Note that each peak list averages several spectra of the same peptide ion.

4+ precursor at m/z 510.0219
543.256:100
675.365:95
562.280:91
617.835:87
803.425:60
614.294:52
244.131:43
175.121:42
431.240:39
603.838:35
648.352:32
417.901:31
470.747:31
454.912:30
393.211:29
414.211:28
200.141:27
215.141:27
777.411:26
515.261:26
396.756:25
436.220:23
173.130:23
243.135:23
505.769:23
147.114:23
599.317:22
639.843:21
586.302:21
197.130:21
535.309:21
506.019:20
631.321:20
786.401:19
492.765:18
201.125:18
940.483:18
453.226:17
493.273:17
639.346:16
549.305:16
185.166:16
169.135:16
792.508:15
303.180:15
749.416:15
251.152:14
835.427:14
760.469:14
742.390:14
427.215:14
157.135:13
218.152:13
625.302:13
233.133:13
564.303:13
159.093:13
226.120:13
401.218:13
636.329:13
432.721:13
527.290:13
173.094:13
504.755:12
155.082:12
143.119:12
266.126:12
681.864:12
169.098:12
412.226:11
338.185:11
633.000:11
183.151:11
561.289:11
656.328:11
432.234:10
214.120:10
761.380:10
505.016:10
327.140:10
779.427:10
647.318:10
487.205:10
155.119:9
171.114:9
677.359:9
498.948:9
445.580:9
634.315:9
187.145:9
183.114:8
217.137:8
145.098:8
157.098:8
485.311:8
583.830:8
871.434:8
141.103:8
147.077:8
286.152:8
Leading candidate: GREAEAKEILHQLMQQR, probability 0.99
Elemental formula: C85H145N29O27S
Bonds covered: 13 of 16
Protein match: Soluble lytic murein transglycosylase (slt, P0AGC3)
Stretches of unproven order: G1-A4
What each peak is: 175.121 y1, 303.180 y2, 431.240 y3, 562.280 y4, 675.365 y5, 338.185 y5++, 803.425 y6, 940.483 y7, 470.747 y7++, 527.290 y8++, 583.830 y9++, 648.352 y10++, 498.948 y12+++, 414.211 b4, 543.256 b5, 614.294 b6, 742.390 b7, 871.434 b8, 436.220 b8++, 492.765 b9++, 549.305 b10++, 617.835 b11++, 412.226 b11+++, 681.864 b12++, 454.912 b12+++, 286.152 y2-NH3, 786.401 y6-NH3, 639.346 y10-H2O++, 639.843 y10-NH3++, 427.215 b8-H2O++, 515.261 a5, 586.302 a6, 505.769 precursor-NH3++++, 200.141 internal AK, 215.141 internal EI-CO, 243.135 internal EI, 251.152 internal LH, 266.126 internal HQ, 493.273 internal EILH, 506.019 precursor-NH3++++ isotope

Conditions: Source organism: Escherichia coli. Fragmentation = HCD.